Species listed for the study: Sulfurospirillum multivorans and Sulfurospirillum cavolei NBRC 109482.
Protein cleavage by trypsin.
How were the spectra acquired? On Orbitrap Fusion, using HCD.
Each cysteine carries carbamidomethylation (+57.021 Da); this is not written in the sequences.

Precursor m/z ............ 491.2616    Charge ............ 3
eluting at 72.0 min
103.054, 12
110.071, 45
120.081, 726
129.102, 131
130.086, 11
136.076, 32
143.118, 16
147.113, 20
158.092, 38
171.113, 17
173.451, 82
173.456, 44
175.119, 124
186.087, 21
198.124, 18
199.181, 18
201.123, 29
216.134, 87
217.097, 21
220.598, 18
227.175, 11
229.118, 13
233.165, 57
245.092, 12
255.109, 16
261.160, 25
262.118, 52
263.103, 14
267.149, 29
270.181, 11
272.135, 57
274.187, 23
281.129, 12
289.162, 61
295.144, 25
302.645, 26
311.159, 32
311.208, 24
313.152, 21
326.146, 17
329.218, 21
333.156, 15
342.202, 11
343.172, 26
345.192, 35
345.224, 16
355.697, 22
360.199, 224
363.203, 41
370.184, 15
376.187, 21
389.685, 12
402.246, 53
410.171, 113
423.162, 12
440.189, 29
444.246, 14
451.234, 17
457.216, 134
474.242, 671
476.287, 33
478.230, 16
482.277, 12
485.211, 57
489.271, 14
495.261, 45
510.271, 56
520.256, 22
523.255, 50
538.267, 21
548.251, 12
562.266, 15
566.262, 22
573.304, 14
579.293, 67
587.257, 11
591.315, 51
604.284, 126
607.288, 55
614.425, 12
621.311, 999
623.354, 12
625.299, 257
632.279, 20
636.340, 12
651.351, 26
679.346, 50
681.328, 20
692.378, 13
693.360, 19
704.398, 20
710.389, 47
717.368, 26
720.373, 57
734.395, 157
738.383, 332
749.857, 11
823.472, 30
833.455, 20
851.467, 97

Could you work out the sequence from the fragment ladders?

Precursor m/z 491.2616, charge 3+, neutral mass 1470.763 Da.

y ladder from the C-terminus, baseline water + proton = 19.018:
y1 175.119: +156.101 = R
y2 289.162: +114.043 = N
y3 360.199: +71.037 = A
y4 474.242: +114.043 = N
y5 621.311: +147.069 = F
y6 734.395: +113.084 = L/I
Difference between MH+ and the last y ion: 737.38 = a gap that this step does not resolve

In the b series, reading runs from the N-terminus and begins at a proton (1.007):
b2 216.134: +215.127 = maybe K + S; order not shown
b3 363.203: +147.069 = F
b4 510.271: +147.068 = F
b5 625.299: +115.028 = D
b6 738.383: +113.084 = L/I
b7 851.467: +113.084 = L/I

These steps get as far as [215.127 Da]FFDLLFNANR, leaving the gaps open. I and L are not distinguished.

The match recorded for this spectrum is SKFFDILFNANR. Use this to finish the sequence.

SK weighs 215.127, for the gap of 215.127.
The whole peptide comes to 1470.762 Da, against 1470.763 measured.

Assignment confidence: 99%
Explained peaks: 621.31 y5 | 120.08 Imm-F | 474.24 y4 | 738.38 b6 | 625.30 b5 | 360.20 y3 | 734.40 y6 | 457.22 y4-NH3 | 604.28 y5-NH3 | 175.12 y1 | 410.17 internal FFD | 851.47 b7 | 216.13 b2 | 289.16 y2 | 272.14 y2-NH3 | 720.37 b6-H2O | 233.17 internal LF-CO | 510.27 b4 | 607.29 b5-H2O | 262.12 internal FN | 523.26 internal FFDI | 710.39 a6 | 363.20 b3 | 158.09 y1-NH3 | 345.19 b3-H2O | 311.16 y5^2+ | 823.47 a7 | 201.12 internal DI-CO | 267.15 internal FF-CO | 717.37 y6-NH3 | 343.17 y3-NH3 | 302.65 y5-NH3^2+ | 295.14 internal FF | 261.16 internal LF | 313.15 b5^2+ | 376.19 internal FDI | 538.27 internal KFFD | 186.09 internal NA | 833.46 b7-H2O | 198.12 b2-H2O | 199.18 internal IL-CO | 333.16 internal FNA | 263.10 internal FD | 489.27 internal FDIL | 229.12 internal DI | 482.28 a4 | 342.20 internal DIL | 227.18 internal IL